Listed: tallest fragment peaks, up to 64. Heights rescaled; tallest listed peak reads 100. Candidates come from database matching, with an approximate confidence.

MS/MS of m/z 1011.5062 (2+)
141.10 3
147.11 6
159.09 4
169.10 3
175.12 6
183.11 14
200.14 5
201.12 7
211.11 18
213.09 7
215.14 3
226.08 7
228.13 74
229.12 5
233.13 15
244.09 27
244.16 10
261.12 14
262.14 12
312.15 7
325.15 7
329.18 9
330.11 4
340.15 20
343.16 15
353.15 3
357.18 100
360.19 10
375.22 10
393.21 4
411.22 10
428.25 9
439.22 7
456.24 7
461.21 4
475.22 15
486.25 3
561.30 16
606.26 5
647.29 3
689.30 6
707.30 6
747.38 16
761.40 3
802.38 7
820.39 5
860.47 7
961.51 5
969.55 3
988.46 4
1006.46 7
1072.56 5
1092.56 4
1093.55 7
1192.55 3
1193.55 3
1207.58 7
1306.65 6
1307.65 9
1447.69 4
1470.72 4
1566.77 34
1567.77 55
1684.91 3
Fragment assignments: 147.11 -> y(1) | 159.09 -> imm W | 200.14 -> a(2) | 201.12 -> int(EV-CO) | 211.11 -> b(2)-NH3 | 215.14 -> int(TL) | 226.08 -> int(NE-H2O) | 228.13 -> b(2) | 229.12 -> int(EV) | 233.13 -> int(PY-CO) | 244.09 -> int(NE) | 261.12 -> int(PY) | 262.14 -> y(2) | 325.15 -> int(NEV-H2O) | 329.18 -> a(3) | 340.15 -> b(3)-NH3 | 343.16 -> int(NEV) | 357.18 -> b(3) | 360.19 -> int(VPY) | 375.22 -> y(3) | 428.25 -> a(4) | 439.22 -> b(4)-NH3 | 456.24 -> b(4) | 461.21 -> int(DMTL) | 475.22 -> int(PYVD) | 486.25 -> int(LWW) | 561.30 -> y(4) | 606.26 -> int(PYVDM) | 707.30 -> int(PYVDMT) | 747.38 -> y(5) | 860.47 -> y(6) | 961.51 -> y(7) | 1092.56 -> y(8) | 1207.58 -> y(9) | 1306.65 -> y(10) | 1307.65 -> y(10) iso1 | 1566.77 -> y(12) | 1567.77 -> y(12) iso1
Sequences that fit:
1. LNEVPYVDMTLWWLDK (0.99)
Modifications: none; Monoisotopic mass: 2020.9968 Da; Cleavages seen: 13 of 15; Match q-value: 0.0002; Source protein: 3-phosphoshikimate 1-carboxyvinyltransferase (aroA, A3DK03); Species: Acetivibrio thermocellus; Residues whose order the peaks leave open: L1-N2, P5-Y6

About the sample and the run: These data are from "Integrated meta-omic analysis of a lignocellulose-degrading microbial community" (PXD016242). Sample conditions: organism: SEM1b microbial consortium (Ruminiclostridium thermocellum, Coprothermobacter proteolyticus, Methanothermobacter thermautotrophicus and others); material: cells from culture; medium: spruce cellulose medium; time: 13 h. Digestion protease: trypsin. Peptides were fragmented with HCD and the spectra were recorded on Q Exactive.